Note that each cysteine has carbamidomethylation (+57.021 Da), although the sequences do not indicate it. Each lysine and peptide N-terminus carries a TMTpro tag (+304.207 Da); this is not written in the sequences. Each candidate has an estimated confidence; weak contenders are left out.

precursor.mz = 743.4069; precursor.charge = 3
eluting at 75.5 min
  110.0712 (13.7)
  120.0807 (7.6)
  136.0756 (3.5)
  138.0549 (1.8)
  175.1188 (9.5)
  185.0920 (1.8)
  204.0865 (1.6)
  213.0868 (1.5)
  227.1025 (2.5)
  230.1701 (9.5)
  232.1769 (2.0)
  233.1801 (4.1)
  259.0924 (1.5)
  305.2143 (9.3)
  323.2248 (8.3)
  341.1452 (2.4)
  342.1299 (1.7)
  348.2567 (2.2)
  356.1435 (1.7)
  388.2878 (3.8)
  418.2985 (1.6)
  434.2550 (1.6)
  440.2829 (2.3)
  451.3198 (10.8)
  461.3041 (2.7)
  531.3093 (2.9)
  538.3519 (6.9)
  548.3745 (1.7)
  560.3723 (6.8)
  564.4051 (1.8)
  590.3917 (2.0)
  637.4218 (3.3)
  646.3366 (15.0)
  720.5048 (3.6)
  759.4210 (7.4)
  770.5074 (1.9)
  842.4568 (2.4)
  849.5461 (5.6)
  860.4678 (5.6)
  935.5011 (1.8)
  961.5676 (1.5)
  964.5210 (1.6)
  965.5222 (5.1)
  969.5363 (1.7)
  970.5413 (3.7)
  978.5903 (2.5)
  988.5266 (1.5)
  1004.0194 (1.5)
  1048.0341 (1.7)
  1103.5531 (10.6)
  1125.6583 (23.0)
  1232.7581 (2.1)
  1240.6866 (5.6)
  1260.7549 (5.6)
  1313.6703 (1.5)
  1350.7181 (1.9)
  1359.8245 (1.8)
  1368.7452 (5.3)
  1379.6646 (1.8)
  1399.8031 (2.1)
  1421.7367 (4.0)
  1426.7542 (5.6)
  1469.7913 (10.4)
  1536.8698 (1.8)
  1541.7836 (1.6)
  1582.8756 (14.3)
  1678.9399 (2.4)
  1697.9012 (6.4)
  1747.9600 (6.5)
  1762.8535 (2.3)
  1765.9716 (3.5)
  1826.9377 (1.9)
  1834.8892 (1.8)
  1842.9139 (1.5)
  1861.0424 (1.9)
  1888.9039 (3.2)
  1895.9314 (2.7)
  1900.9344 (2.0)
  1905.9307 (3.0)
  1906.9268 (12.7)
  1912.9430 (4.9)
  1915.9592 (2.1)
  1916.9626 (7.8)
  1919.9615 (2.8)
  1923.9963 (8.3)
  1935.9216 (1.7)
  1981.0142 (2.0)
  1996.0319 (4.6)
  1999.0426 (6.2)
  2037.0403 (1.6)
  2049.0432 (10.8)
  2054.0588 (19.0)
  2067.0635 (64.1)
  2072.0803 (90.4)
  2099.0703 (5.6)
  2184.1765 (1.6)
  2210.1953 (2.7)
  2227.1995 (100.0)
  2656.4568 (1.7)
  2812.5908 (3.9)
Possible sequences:
1. PEDLTQDFEELKR (confidence 99%)
Calculated monoisotopic mass: 2227.1982 Da
Matched intensity: 23%
Bonds covered: 11 of 12
Neutral mass: 2227.199 Da
Order taken from the database: L11-K12
Ion assignments:
ion	m/z
y_1+	175.1188
y_3+	720.5048
y_4+	849.5461
y_5+	978.5903
y_6+	1125.6583
y_7+	1240.6866
y_8+	1368.7452
y_9+	1469.7913
y_10+	1582.8756
y_11+	1697.9012
y_12+	1826.9377
b_2+	531.3093
b_3+	646.3366
b_4+	759.4210
b_5+	860.4678
b_6+	988.5266
b_7+	1103.5531
b_9+	1379.6646
y_2-NH3+	590.3917
y_5-NH3+	961.5676
b_5-H2O+	842.4568
imm. F	120.0807
tag ion	305.2143

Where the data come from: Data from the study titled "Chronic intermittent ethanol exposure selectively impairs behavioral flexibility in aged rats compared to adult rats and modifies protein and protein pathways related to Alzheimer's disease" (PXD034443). Origin (species): Rattus norvegicus. Recorded for this sample: material: hippocampus; time: young adult (8 weeks old at start); tmt mix: ethanol gavage and water gavage rats; fraction: 18. Digestion enzyme: trypsin. Run on Q Exactive HF.